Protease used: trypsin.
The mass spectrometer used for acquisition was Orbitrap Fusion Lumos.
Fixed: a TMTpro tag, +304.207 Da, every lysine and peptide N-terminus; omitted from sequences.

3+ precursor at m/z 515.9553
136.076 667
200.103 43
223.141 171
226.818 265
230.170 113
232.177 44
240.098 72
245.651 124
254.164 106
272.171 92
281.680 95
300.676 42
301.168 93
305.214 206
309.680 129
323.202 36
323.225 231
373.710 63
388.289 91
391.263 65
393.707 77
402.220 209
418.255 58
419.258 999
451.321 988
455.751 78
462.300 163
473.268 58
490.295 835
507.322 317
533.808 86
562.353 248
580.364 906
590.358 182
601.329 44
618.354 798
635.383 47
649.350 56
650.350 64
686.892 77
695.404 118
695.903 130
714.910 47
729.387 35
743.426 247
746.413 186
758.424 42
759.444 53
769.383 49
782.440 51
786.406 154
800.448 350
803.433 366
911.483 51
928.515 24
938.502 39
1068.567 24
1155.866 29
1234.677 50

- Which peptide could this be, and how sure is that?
  NAQQGYEK
Match probability: 0.99

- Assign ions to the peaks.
    136.076 imm(Y)
  200.103 int AQ
  281.680 y2-H2O²⁺
  305.214 whole tag
  391.263 a1
  419.258 b1
  451.321 y1
  455.751 y5-H2O²⁺
  462.300 a2
  473.268 b2-NH3
  490.295 b2
  562.353 y2-H2O
  580.364 y2
  590.358 a3
  601.329 b3-NH3
  618.354 b3
  729.387 b4-NH3
  743.426 y3
  746.413 b4
  782.440 y4-H2O
  786.406 b5-NH3
  800.448 y4
  803.433 b5
  911.483 y5-NH3
  928.515 y5

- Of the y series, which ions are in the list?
  y1, y2, y3, y4 and y5.

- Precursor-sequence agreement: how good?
  theoretical_mz=515.9554; error=-0.2 ppm.